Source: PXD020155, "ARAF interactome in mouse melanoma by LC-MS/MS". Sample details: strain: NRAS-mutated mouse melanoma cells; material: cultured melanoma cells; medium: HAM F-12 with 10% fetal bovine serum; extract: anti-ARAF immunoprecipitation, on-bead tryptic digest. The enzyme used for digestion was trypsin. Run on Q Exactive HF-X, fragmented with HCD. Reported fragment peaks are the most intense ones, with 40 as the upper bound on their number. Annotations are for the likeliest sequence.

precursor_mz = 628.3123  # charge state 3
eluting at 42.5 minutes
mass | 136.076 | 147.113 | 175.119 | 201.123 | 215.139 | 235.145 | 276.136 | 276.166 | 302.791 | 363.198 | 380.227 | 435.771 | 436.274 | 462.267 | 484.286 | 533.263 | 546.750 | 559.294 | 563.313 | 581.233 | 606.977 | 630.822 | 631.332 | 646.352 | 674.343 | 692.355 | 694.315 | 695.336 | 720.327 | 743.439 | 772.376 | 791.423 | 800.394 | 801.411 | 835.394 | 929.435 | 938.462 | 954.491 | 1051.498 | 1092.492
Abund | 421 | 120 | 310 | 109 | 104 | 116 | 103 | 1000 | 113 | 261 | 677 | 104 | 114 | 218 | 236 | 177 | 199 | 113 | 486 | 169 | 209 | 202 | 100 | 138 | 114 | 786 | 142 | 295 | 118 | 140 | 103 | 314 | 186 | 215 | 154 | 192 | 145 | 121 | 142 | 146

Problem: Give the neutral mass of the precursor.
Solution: The neutral mass is 1881.915 Da, from (m/z − 1.00728) × 3.

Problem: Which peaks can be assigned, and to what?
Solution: 175.119 -> y1 +R, 363.198 -> y3 +TS, 462.267 -> y4 +V, 563.313 -> y5 +T, 692.355 -> y6 +E, 791.423 -> y7 +V, 954.491 -> y8 +Y, 800.394 -> b6, 929.435 -> b7 +E, 1092.492 -> b8 +Y, 546.750 -> b8++, 674.343 -> y6-H2O, 533.263 -> y9-H2O++, 201.123 -> int(TV), 136.076 -> imm(Y)

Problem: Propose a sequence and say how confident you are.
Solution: YEHKEIEYVETVTSR
Confidence: very strong